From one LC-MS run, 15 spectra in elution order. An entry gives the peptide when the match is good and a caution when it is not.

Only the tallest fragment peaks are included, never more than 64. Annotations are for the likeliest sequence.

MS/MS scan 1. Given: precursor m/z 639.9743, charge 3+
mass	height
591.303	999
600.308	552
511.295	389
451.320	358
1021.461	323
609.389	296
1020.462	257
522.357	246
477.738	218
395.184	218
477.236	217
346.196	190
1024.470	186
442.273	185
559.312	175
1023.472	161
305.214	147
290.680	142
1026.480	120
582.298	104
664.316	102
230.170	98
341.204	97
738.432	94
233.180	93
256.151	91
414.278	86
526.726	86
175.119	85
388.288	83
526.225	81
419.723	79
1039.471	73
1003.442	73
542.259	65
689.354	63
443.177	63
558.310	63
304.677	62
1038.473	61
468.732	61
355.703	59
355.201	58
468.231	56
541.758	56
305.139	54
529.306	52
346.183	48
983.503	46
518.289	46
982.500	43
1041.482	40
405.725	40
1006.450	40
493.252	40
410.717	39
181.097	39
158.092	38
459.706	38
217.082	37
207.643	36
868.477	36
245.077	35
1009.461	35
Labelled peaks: 511.295 [b2-98], 451.320 [y1], 609.389 [y3], 522.357 [y2], 477.738 [b6-98^2 iso1], 395.184 [b4-18^2], 477.236 [b6-98^2], 442.273 [b1], 305.214 [cleaved tag], 738.432 [y4], 256.151 [b2-98^2], 414.278 [a1], 526.726 [b6^2 iso1], 526.225 [b6^2], 419.723 [b5-98^2], 542.259 [b7-98^2 iso1], 443.177 [int. PTED], 304.677 [b3-98^2], 355.201 [b4-98^2], 541.758 [b7-98^2], 305.139 [b2^2], 983.503 [y6 iso1], 982.500 [y6], 459.706 [b5-18^2]
Call: [TMTpro]-HS[Phospho]PTEDEESAK[TMTpro], probability 98%
PTMs: a TMTpro tag on the N-terminus, phosphorylation on S2 and a TMTpro tag on K11; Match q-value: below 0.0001; Measured neutral mass: 1916.901 Da

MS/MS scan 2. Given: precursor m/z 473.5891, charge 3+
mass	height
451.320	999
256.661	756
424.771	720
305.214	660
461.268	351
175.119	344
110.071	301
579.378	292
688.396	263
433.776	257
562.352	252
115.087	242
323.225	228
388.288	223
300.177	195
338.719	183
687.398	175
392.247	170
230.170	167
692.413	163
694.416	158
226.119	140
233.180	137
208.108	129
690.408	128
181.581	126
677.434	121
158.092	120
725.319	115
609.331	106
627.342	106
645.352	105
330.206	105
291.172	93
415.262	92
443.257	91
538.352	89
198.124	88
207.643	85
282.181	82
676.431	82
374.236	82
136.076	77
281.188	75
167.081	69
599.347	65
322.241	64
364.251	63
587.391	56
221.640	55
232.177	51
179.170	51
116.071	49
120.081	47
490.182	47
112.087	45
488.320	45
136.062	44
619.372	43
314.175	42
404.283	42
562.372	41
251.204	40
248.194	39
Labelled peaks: 451.320 [y1], 305.214 [cleaved tag], 461.268 [b2-98], 579.378 [y2], 562.352 [y2-17], 338.719 [y3^2], 392.247 [b1], 725.319 [b4-18], 645.352 [b4-98], 330.206 [y3-17^2], 676.431 [y3], 364.251 [a1]
Call: [TMTpro]-SS[Phospho]PSPQK[TMTpro], probability 95%
PTMs: a TMTpro tag on the N-terminus, phosphorylation on S2 and a TMTpro tag on K7; Measured neutral mass: 1417.745 Da

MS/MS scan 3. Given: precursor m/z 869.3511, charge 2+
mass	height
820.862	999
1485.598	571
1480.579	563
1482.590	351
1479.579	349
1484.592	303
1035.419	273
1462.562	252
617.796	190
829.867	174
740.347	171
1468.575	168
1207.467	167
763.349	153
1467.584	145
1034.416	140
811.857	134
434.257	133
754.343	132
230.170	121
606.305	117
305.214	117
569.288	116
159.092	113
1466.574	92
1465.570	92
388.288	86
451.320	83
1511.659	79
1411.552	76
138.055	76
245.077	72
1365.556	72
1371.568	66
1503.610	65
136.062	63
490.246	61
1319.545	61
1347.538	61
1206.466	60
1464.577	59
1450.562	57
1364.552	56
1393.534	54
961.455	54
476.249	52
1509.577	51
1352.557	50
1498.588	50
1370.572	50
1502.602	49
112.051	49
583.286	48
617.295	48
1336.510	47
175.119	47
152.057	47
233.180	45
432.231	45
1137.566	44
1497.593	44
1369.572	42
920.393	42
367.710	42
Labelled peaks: 1034.416 [y9-98], 434.257 [b1], 606.305 [b3], 305.214 [cleaved tag], 159.092 [immonium W], 245.077 [y2-18], 1206.466 [y11-98], 961.455 [b6-17], 617.295 [b8-98^2]
Call: [TMTpro]-EGDRESWS[Phospho]SGED, probability 75%; alternatively [TMTpro]-EGDRES[Phospho]WSSGED, probability 10%
Too few site-determining ions to place the modification firmly.
Measured neutral mass: 1736.688 Da

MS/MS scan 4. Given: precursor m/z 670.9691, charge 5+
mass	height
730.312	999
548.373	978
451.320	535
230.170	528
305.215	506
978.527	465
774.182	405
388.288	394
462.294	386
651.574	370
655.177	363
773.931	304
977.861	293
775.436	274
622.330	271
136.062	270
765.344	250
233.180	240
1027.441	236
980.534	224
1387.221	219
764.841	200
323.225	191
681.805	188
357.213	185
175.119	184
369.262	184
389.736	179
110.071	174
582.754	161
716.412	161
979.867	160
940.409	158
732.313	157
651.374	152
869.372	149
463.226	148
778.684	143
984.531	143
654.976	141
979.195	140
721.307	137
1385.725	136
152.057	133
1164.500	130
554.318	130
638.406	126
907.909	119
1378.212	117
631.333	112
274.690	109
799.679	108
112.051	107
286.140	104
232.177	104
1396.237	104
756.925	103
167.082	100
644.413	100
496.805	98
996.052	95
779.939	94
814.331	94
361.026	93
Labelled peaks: 548.373 [y2], 451.320 [y1], 305.215 [cleaved tag], 462.294 [b3^2], 651.574 [precursor-98^5 iso1], 369.262 [b1^2], 651.374 [precursor-98^5], 554.318 [b5-98^2], 274.690 [y2^2], 496.805 [b4-98^2]
Call: [TMTpro]-K[TMTpro]ADS[Phospho]DSEDK[TMTpro]GEESK[TMTpro]PK[TMTpro], probability 90%
PTMs: a TMTpro tag on the N-terminus, a TMTpro tag on K1, phosphorylation on S4, a TMTpro tag on K9, a TMTpro tag on K14 and a TMTpro tag on K16; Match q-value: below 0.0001; Measured neutral mass: 3349.809 Da

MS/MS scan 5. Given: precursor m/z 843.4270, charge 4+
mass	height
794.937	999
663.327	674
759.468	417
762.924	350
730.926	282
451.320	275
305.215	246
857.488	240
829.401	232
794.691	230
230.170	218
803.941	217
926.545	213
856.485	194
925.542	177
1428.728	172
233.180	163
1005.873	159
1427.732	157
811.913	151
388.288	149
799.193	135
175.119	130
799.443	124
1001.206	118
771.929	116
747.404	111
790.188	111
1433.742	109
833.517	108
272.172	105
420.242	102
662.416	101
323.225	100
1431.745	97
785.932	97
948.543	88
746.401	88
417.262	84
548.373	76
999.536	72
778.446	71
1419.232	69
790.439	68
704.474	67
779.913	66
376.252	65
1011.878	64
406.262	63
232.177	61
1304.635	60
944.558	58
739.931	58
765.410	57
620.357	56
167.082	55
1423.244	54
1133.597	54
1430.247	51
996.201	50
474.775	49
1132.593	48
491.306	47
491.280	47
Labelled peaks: 305.215 [cleaved tag], 175.119 [y1], 833.517 [y4], 272.172 [y2], 948.543 [y5], 417.262 [y4^2], 704.474 [y3], 1304.635 [y9-98], 1133.597 [y7-98 iso1], 474.775 [y5^2], 1132.593 [y7-98]
Call: [TMTpro]-K[TMTpro]S[Phospho]SSISEEK[TMTpro]GDS[Phospho]DDEK[TMTpro]PR, probability 25%; alternatively [TMTpro]-K[TMTpro]SS[Phospho]SISEEK[TMTpro]GDS[Phospho]DDEK[TMTpro]PR, probability 20%; alternatively [TMTpro]-K[TMTpro]SSS[Phospho]ISEEK[TMTpro]GDS[Phospho]DDEK[TMTpro]PR, probability 20%; alternatively [TMTpro]-K[TMTpro]SSSIS[Phospho]EEK[TMTpro]GDS[Phospho]DDEK[TMTpro]PR, probability 15%
Too few site-determining ions to place the modification firmly.
Measured neutral mass: 3369.679 Da

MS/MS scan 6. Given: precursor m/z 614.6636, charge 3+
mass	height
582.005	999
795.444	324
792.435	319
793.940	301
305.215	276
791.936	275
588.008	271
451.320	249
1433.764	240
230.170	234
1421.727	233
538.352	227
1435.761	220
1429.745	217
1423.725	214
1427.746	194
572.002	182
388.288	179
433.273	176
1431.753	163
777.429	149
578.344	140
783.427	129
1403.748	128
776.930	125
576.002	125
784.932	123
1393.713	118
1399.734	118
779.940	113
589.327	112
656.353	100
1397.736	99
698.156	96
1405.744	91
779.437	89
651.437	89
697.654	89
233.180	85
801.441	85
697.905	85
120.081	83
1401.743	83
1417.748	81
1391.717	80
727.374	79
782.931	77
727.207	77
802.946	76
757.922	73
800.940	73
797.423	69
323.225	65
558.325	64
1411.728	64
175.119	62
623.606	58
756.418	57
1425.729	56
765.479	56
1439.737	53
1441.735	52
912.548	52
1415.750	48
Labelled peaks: 582.005 [precursor-98^3], 305.215 [cleaved tag], 451.320 [y1], 538.352 [y2], 433.273 [b1], 578.344 [y7^2], 589.327 [b3-98], 651.437 [y3], 120.081 [immonium F], 765.479 [y4], 912.548 [y5]
Call: [TMTpro]-QSS[Phospho]SRFNLSK[TMTpro], probability 55%; alternatively [TMTpro]-QS[Phospho]SSRFNLSK[TMTpro], probability 35%; alternatively [TMTpro]-QSSS[Phospho]RFNLSK[TMTpro], probability 10%
Too few site-determining ions to place the modification firmly.
Measured neutral mass: 1840.969 Da

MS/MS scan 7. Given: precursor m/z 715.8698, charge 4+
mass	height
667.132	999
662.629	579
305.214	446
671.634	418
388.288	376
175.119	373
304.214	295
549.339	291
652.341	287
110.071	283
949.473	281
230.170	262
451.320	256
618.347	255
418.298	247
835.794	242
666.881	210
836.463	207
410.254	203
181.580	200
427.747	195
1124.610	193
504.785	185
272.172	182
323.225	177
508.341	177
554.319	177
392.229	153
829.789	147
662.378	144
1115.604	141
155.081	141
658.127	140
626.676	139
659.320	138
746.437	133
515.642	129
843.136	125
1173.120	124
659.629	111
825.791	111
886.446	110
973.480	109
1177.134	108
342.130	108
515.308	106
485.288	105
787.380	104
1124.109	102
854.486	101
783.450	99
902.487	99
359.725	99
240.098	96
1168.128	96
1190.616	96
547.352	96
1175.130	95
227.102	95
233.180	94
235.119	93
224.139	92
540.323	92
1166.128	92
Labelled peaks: 305.214 [cleaved tag], 175.119 [y1], 418.298 [b1], 659.320 [y6-17], 746.437 [b5-98], 1173.120 [y19-98^2], 886.446 [y8-17], 973.480 [y9-17], 787.380 [y7-17]
Call: [TMTpro]-LTGS[Phospho]TSS[Phospho]LNK[TMTpro]LSVQSSGNRR, probability 10%; alternatively [TMTpro]-LT[Phospho]GSTSS[Phospho]LNK[TMTpro]LSVQSSGNRR, probability 10%; alternatively [TMTpro]-LTGS[Phospho]TS[Phospho]SLNK[TMTpro]LSVQSSGNRR, probability 10%; alternatively [TMTpro]-LTGST[Phospho]SS[Phospho]LNK[TMTpro]LSVQSSGNRR, probability 5%
Too few site-determining ions to place the modification firmly.
Measured neutral mass: 2859.450 Da

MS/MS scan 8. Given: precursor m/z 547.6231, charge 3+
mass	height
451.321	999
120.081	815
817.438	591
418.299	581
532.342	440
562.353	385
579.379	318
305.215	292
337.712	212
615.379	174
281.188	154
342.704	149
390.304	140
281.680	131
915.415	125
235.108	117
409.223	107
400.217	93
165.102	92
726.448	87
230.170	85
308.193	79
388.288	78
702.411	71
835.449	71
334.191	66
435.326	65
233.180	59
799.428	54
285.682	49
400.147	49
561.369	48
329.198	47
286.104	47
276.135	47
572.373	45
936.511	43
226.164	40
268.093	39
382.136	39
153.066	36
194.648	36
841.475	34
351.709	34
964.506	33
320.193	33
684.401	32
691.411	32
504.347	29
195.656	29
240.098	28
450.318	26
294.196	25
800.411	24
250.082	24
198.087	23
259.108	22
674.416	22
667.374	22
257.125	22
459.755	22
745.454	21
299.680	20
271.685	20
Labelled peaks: 451.321 [y1], 120.081 [immonium F], 817.438 [b5-98], 418.299 [b1], 532.342 [b2], 562.353 [y2-17], 579.379 [y2], 305.215 [cleaved tag], 615.379 [b3-98], 390.304 [a1], 281.680 [y2-17^2], 915.415 [b5], 726.448 [y3], 702.411 [b4-98], 561.369 [y2-18], 276.135 [int. FQ], 226.164 [y1^2], 841.475 [y4], 964.506 [b6-98], 504.347 [a2]
Call: [TMTpro]-LNT[Phospho]SDFQK[TMTpro], probability 85%; alternatively [TMTpro]-LNTS[Phospho]DFQK[TMTpro], probability 10%
Too few site-determining ions to place the modification firmly.
PTMs: a TMTpro tag on the N-terminus, phosphorylation on T3 and a TMTpro tag on K8; Measured neutral mass: 1639.847 Da

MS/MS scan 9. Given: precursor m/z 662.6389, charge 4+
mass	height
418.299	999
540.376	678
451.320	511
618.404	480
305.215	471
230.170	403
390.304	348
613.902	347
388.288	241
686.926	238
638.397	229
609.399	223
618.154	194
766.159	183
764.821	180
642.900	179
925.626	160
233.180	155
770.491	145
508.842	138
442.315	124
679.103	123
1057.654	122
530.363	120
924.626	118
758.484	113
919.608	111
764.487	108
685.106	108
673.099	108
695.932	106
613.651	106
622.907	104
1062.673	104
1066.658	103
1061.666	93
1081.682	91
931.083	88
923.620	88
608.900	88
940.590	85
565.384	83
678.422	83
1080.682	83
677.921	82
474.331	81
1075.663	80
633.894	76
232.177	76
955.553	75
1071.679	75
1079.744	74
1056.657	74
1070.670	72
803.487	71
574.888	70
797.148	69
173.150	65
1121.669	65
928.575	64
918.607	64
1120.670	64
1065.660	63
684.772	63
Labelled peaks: 418.299 [b1], 540.376 [y4^2], 451.320 [y1], 618.404 [y6-98^2], 305.215 [cleaved tag], 390.304 [a1], 508.842 [b4-98^2], 442.315 [y2^2], 608.900 [b6-98^2], 565.384 [b5-98^2], 474.331 [b3^2], 1079.744 [y4], 574.888 [y5-98^2]
Call: [TMTpro]-LPK[TMTpro]S[Phospho]LSSS[Phospho]PVK[TMTpro]K[TMTpro], probability 95%
PTMs: a TMTpro tag on the N-terminus, a TMTpro tag on K3, phosphorylation on S4, phosphorylation on S8, a TMTpro tag on K11 and a TMTpro tag on K12; Measured neutral mass: 2646.526 Da

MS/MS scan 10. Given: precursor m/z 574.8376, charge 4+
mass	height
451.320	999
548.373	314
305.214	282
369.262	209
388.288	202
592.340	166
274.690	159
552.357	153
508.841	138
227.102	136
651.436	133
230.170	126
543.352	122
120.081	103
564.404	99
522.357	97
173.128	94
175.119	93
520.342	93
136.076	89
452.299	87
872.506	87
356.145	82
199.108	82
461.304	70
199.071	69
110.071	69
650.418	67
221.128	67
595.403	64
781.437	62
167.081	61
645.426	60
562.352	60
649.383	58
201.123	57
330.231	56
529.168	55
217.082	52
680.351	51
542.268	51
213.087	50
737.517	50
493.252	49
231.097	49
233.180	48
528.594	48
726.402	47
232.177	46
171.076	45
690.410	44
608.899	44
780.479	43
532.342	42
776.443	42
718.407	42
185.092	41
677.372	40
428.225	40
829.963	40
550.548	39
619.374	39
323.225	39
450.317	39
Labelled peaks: 451.320 [y1], 305.214 [cleaved tag], 369.262 [b1^2], 592.340 [b5-18^2], 552.357 [b5-98^2], 508.841 [b4-98^2], 651.436 [y3], 564.404 [y2], 452.299 [b3-98^2], 737.517 [b1], 608.899 [b6-98^2], 780.479 [y4]
Call: [TMTpro]-K[TMTpro]PS[Phospho]ISITTESLK[TMTpro], probability 90%; alternatively [TMTpro]-K[TMTpro]PSIS[Phospho]ITTESLK[TMTpro], probability 5%
Too few site-determining ions to place the modification firmly.
PTMs: a TMTpro tag on the N-terminus, a TMTpro tag on K1, phosphorylation on S3 and a TMTpro tag on K12; Measured neutral mass: 2295.321 Da

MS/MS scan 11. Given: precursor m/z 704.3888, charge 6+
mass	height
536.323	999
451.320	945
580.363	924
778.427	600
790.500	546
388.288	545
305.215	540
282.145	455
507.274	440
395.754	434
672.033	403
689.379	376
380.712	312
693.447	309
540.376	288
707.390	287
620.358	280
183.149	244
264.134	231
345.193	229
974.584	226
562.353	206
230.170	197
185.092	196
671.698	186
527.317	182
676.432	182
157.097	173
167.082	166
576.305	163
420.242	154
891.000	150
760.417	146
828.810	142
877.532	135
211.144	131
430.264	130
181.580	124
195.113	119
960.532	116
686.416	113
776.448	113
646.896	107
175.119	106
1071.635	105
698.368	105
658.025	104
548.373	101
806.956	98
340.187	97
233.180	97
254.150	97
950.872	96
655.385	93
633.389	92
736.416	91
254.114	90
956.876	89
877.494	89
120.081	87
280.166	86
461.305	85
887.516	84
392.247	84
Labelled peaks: 536.323 [y7^2], 451.320 [y1], 580.363 [y2], 778.427 [b5], 790.500 [y4], 305.215 [cleaved tag], 282.145 [int. PSP], 507.274 [b2], 395.754 [y4^2], 689.379 [b4-18], 693.447 [y3], 707.390 [b4], 620.358 [b3], 183.149 [int. PL-28], 264.134 [int. PSP-18], 974.584 [y6], 562.353 [y2-18], 185.092 [int. PS], 527.317 [y7-18^2], 157.097 [int. PS-28], 167.082 [int. PS-18], 420.242 [b1], 891.000 [b12-98^2], 760.417 [b5-18], 877.532 [y5], 211.144 [int. PL], 430.264 [y5-18^2], 195.113 [int. PP], 960.532 [b19^3], 1071.635 [y7], 806.956 [b10^2], 340.187 [int. PLE], 736.416 [int. SSEK[TMTpro]], 877.494 [b6], 392.247 [a1]
Call: [TMTpro]-DSISAVSSEK[TMTpro]VS[Phospho]PSK[TMTpro]SPSLSPSPPSPLEK[TMTpro], probability 60%; alternatively [TMTpro]-DSISAVS[Phospho]SEK[TMTpro]VSPSK[TMTpro]SPSLSPSPPSPLEK[TMTpro], probability 10%; alternatively [TMTpro]-DSISAVSSEK[TMTpro]VSPSK[TMTpro]SPSLS[Phospho]PSPPSPLEK[TMTpro], probability 5%; alternatively [TMTpro]-DSISAVSSEK[TMTpro]VSPSK[TMTpro]S[Phospho]PSLSPSPPSPLEK[TMTpro], probability 5%
Too few site-determining ions to place the modification firmly.
Measured neutral mass: 4220.289 Da

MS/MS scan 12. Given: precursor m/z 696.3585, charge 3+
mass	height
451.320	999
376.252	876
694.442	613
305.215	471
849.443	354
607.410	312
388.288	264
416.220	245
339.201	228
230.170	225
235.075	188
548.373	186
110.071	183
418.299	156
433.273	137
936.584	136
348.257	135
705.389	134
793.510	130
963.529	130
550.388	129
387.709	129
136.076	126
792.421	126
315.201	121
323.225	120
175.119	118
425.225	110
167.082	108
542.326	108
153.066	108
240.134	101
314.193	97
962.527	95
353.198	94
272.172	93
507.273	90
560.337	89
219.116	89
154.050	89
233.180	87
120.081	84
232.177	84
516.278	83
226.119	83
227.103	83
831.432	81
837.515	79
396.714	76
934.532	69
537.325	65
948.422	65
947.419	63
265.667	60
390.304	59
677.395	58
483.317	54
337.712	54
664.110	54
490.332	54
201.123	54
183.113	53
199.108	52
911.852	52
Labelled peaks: 451.320 [y1], 376.252 [b1], 694.442 [y4], 305.215 [cleaved tag], 849.443 [b6-98], 607.410 [y3], 235.075 [int. SM[Oxidation]], 348.257 [a1], 705.389 [b4-98], 793.510 [y5], 550.388 [y2], 136.076 [immonium Y], 792.421 [b5-98], 542.326 [b3-98], 962.527 [b7-98], 948.422 [b6 iso1], 947.419 [b6], 201.123 [int. LS], 183.113 [int. LS-18]
Call: [TMTpro]-APS[Phospho]YSGLSM[Oxidation]VSGVK[TMTpro], probability 45%; alternatively [TMTpro]-APSYS[Phospho]GLSM[Oxidation]VSGVK[TMTpro], probability 40%
Too few site-determining ions to place the modification firmly.
Measured neutral mass: 2086.054 Da

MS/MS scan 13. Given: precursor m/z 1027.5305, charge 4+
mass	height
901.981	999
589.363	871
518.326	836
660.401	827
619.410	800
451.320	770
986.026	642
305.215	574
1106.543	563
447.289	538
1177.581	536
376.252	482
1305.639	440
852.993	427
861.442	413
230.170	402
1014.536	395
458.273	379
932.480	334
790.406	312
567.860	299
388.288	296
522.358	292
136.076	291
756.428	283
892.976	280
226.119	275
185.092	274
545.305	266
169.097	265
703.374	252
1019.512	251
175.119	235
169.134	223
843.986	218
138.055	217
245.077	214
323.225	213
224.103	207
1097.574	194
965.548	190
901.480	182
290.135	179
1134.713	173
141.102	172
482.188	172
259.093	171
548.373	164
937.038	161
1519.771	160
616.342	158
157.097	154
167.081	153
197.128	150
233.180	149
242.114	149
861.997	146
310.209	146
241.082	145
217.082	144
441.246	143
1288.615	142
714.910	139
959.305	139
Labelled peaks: 901.981 [b11^2], 986.026 [b13^2], 305.215 [cleaved tag], 1106.543 [y12], 1177.581 [y13], 1305.639 [y14], 852.993 [b11-98^2], 861.442 [y9], 1014.536 [b14^2], 458.273 [y4], 932.480 [y10], 790.406 [y8], 567.860 [b5-98^2], 136.076 [immonium Y], 756.428 [b8-18^2], 892.976 [b11-18^2], 226.119 [int. PAG], 185.092 [int. PS], 545.305 [y5], 169.097 [int. PA], 703.374 [y7], 1019.512 [y11], 175.119 [y1], 169.134 [int. PV-28], 224.103 [int. GPS-18], 1097.574 [b16-18^2], 965.548 [b14-98^2], 1134.713 [b5-98], 141.102 [int. PA-28], 937.038 [b13-98^2], 1519.771 [y16], 616.342 [y6], 157.097 [int. PS-28], 167.081 [int. PS-18], 197.128 [int. PV], 242.114 [int. GPS], 441.246 [y4-17], 1288.615 [y14-17], 714.910 [b7^2]
Call: [TMTpro]-INK[TMTpro]TS[Phospho]PVTASDPAGPSYAAATLQASSAASSASPVSR, probability 80%; alternatively [TMTpro]-INK[TMTpro]T[Phospho]SPVTASDPAGPSYAAATLQASSAASSASPVSR, probability 15%
Too few site-determining ions to place the modification firmly.
Measured neutral mass: 4106.093 Da

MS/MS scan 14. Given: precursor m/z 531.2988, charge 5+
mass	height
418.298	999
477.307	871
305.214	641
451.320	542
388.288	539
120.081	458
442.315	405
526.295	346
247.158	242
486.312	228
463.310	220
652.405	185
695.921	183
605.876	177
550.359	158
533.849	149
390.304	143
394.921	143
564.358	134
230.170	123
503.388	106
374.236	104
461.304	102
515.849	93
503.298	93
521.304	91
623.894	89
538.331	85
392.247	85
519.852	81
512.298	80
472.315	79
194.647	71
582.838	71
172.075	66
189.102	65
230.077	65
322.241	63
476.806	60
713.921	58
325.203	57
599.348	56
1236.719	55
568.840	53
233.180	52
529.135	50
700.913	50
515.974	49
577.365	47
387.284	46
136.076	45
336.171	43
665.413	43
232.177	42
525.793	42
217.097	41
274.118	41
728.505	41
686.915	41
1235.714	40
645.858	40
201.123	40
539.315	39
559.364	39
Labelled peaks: 477.307 [b3-98^2], 305.214 [cleaved tag], 451.320 [y1], 120.081 [immonium F], 442.315 [y2^2], 526.295 [b3^2], 652.405 [y6-98^2], 695.921 [y7-98^2], 605.876 [b6-98^2], 550.359 [y4-98^2], 533.849 [b4-98^2], 515.849 [y3^2], 521.304 [b2-98], 623.894 [y5-98^2], 582.838 [b4^2], 599.348 [y4^2], 577.365 [b5-98^2], 645.858 [b6-18^2], 201.123 [int. LS]
Call: [TMTpro]-S[Phospho]FK[TMTpro]LSGFS[Phospho]FK[TMTpro]K[TMTpro], probability 95%
PTMs: a TMTpro tag on the N-terminus, phosphorylation on S1, a TMTpro tag on K3, phosphorylation on S8, a TMTpro tag on K10 and a TMTpro tag on K11; Measured neutral mass: 2651.458 Da

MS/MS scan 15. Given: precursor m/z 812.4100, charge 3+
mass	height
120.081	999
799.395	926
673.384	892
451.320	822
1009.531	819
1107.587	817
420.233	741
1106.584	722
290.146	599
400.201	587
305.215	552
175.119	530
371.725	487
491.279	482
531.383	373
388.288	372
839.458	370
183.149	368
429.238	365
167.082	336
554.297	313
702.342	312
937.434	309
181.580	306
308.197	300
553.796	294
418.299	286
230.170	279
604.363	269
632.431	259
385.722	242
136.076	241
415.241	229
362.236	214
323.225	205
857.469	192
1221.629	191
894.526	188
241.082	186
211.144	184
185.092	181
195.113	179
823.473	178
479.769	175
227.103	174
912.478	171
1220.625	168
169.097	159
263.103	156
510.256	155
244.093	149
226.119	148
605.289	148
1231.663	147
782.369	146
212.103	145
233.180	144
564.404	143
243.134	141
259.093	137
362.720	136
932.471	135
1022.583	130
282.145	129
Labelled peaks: 120.081 [immonium F], 799.395 [y7], 673.384 [b4-98], 1009.531 [y9], 1107.587 [y10 iso1], 1106.584 [y10], 290.146 [y2], 400.201 [y7^2], 305.215 [cleaved tag], 175.119 [y1], 491.279 [b2], 183.149 [int. PL-28], 167.082 [int. PS-18], 554.297 [y10^2 iso1], 702.342 [y6], 937.434 [b6-18], 308.197 [int. PPL], 553.796 [y10^2], 604.363 [b3], 362.236 [b1], 857.469 [b6-98], 1221.629 [y11 iso1], 211.144 [int. PL], 185.092 [int. PS], 195.113 [int. PP], 912.478 [y8], 1220.625 [y11], 510.256 [int. PPSID], 605.289 [y5], 1231.663 [b9-98], 782.369 [y7-17], 212.103 [int. NP], 243.134 [int. EL], 282.145 [int. PPS]
Call: [TMTpro]-GELS[Phospho]PSFLNPPLPPSIDDR, probability 99%
PTMs: a TMTpro tag on the N-terminus and phosphorylation on S4; Measured neutral mass: 2434.208 Da

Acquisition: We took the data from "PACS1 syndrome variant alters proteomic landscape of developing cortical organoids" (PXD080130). The sample was prepared from Homo sapiens. Experimental condition: material: cortical organoids. For digestion, trypsin was used. Setup: Orbitrap Fusion Lumos, HCD.